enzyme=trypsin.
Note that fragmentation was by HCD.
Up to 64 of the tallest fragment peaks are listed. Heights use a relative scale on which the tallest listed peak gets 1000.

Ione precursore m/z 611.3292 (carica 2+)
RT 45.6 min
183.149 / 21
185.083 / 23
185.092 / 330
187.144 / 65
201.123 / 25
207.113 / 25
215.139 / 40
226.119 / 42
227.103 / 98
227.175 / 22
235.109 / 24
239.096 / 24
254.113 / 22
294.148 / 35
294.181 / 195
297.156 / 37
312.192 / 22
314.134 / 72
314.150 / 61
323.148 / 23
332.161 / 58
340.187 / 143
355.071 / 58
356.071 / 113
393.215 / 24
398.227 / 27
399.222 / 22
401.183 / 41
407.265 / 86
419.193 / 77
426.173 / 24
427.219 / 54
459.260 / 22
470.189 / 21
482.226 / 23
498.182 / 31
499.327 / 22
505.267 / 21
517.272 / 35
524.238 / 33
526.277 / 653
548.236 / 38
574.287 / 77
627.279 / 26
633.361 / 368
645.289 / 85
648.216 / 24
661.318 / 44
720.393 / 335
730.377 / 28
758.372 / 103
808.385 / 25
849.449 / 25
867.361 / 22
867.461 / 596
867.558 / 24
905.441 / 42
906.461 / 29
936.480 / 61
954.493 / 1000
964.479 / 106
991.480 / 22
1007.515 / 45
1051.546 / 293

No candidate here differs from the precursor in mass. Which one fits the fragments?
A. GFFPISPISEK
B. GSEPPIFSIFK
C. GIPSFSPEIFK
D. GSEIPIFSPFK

Answer: C
The counts of b and y ions that match are 0 for A, 2 for B, 8 for C and 1 for D.

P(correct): 99%
What each peak is: 954.493 -> y8 | 526.277 -> y9 2+ | 867.461 -> y7 | 633.361 -> y5 | 720.393 -> y6 | 185.092 -> int. PS | 1051.546 -> y9 | 294.181 -> y2 | 340.187 -> int. PEI | 227.103 -> int. PE | 407.265 -> y3 | 645.289 -> int. PSFSPE | 419.193 -> int. PSFS | 314.134 -> int. SPE | 314.150 -> int. PSF-H2O | 936.480 -> y8-H2O | 332.161 -> int. PSF | 427.219 -> int. SPEI | 517.272 -> y9-H2O 2+ | 849.449 -> y7-H2O | 207.113 -> int. SF-CO | 235.109 -> int. SF